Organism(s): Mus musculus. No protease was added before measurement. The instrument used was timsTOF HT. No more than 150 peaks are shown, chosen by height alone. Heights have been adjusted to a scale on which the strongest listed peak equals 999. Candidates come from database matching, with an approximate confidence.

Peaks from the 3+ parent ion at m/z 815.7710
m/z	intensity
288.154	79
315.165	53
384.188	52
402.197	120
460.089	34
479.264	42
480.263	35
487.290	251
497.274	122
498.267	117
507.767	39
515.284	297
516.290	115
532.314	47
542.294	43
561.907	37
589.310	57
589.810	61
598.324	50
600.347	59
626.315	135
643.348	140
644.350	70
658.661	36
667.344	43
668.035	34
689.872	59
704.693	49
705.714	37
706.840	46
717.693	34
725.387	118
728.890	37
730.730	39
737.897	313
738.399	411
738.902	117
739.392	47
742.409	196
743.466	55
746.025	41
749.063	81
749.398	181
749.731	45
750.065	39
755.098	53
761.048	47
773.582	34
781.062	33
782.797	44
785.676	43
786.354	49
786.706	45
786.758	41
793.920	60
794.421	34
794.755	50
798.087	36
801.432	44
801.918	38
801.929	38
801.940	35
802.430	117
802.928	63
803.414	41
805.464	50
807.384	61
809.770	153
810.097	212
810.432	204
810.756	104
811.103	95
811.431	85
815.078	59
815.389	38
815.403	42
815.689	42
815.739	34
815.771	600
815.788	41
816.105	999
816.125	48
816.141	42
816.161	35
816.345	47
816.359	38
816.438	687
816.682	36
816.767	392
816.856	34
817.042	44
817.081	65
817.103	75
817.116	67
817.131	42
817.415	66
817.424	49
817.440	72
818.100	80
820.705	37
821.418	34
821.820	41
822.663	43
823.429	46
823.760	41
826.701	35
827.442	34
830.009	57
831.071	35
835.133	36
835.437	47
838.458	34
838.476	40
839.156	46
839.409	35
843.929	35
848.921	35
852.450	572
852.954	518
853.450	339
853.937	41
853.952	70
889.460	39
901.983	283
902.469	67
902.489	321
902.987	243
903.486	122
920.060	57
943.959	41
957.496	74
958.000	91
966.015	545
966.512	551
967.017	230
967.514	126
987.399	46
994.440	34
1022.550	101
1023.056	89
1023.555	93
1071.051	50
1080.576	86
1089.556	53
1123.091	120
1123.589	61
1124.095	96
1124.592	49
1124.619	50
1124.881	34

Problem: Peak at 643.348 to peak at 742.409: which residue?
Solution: The two peaks differ by 99.061; this matches valine (V), residue mass 99.068.

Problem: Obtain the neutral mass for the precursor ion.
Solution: 2444.291 Da. Working: subtract the proton mass 1.00728 from the m/z, then multiply by 3.

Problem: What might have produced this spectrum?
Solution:
- SLSNLQVTQPTVGMNFKTPRGAV | high, 99%

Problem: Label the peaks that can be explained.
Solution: parent+++ isotope = 816.11 | parent+++ = 815.77 | y16++ = 852.45 | y18++ isotope = 966.51 | y18++ = 966.02 | y16++ isotope = 852.95 | y14++ isotope = 738.40 | y16++ 2nd isotope = 853.45 | y17++ isotope = 902.49 | y14++ = 737.90 | b5 = 515.28 | y17++ = 901.98 | a5 = 487.29 | y17++ 2nd isotope = 902.99 | y18++ 2nd isotope = 967.02 | b7 = 742.41 | y21+++ isotope = 749.40 | parent-H2O+++ = 809.77 | b6 = 643.35 | b6-NH3 = 626.32 | y18++ 3rd isotope = 967.51 | b5-H2O = 497.27 | y17++ 3rd isotope = 903.49 | y21++ = 1123.09 | b4 = 402.20 | b7-NH3 = 725.39 | y14++ 2nd isotope = 738.90 | b5 isotope = 516.29 | y21++ 2nd isotope = 1124.10 | y18-NH3++ isotope = 958.00 | y21+++ = 749.06 | b3 = 288.15 | y18-NH3++ = 957.50 | b6 isotope = 644.35 | y16++ 3rd isotope = 853.95 | y11++ isotope = 589.81 | y21++ isotope = 1123.59 | y6 = 600.35 | y11++ = 589.31 | int. LSN = 315.17 | b4-H2O = 384.19 | y20-NH3++ = 1071.05 | y21++ 3rd isotope = 1124.59 | y21+++ 2nd isotope = 749.73 | y22+++ = 786.76 | y21+++ 3rd isotope = 750.07 | y15++ = 801.92 | y14-H2O++ = 728.89 | y16-NH3++ = 843.93